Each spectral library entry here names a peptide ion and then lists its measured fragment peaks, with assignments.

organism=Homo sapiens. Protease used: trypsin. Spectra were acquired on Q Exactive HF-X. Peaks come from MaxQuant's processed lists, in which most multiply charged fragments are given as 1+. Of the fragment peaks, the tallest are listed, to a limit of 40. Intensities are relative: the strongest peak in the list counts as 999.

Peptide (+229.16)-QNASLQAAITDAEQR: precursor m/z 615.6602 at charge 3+
2302.395 <570> / 2145.271 <138> / 1846.159 <295> / 1699.870 <216>
1628.833 <453> / 1600.837 <200> / 1499.791 <140> / 1230.702 <297>
1221.688 <155> / 1002.633 <151> / 974.491 <142> (y9) / 903.453 <150> (y8)
832.416 <190> (y7) / 743.424 <236> (b5) / 725.414 <214> (b5-H2O) / 719.332 <339> (y6)
689.340 <328> / 659.335 <353> / 653.386 <153> / 647.429 <233>
630.340 <737> (b4) / 612.330 <515> (b4-H2O) / 560.397 <146> / 543.309 <270> (b3)
529.354 <238> / 506.317 <181> / 503.257 <288> (y4) / 472.271 <155> (b2)
447.313 <657> / 376.275 <574> / 367.229 <184> / 329.238 <204>
303.177 <190> (y2) / 248.181 <384> / 230.170 <999> (cleaved tag) / 175.119 <192> (y1)
173.128 <174> / 136.076 <144> / 110.071 <375> / 101.071 <153> (Q immonium)
Confidence: very strong